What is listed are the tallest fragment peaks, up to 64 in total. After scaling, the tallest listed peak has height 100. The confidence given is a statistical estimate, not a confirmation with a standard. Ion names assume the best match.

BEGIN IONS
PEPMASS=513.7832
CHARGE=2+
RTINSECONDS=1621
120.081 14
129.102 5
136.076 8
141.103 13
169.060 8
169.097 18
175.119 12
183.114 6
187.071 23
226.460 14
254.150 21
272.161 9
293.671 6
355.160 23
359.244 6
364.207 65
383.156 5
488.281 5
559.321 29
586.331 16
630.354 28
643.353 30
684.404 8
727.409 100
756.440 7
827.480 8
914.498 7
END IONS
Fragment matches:
- y1 +R, 175.119
- y3 +LA, 359.244
- y4 +E, 488.281
- y5 +A, 559.321
- y6 +A, 630.354
- y7 +P, 727.409
- y7++, 364.207
- b2 +EG, 187.071
- b2-H2O, 169.060
- a3, 272.161
- internal-PA-CO, 141.103
- internal-PA, 169.097
Assignment: EGIPAAELAR (confidence 99%)
Elemental formula: C44H75N13O15
Precursor error: +1.3 ppm
Matched intensity: 64%
Bonds covered: 7 of 9
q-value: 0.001
Precursor neutral mass: 1025.552 Da

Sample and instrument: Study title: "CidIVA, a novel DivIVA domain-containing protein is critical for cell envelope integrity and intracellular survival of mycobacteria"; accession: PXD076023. FLAG immunoprecipitation from cell lysates; reduction with TCEP, alkylation with iodoacetamide, trypsin digestion 16 h at 37 °C, C18 cleanup; LC-MS/MS on Orbitrap, Proteome Discoverer results. Sample conditions: organism: Mycobacterium smegmatis; material: cell lysate immunoprecipitate; treatment: anti-FLAG pull-down; time: 12 h growth. enzyme=trypsin. Run on orbitrap, fragmented with HCD.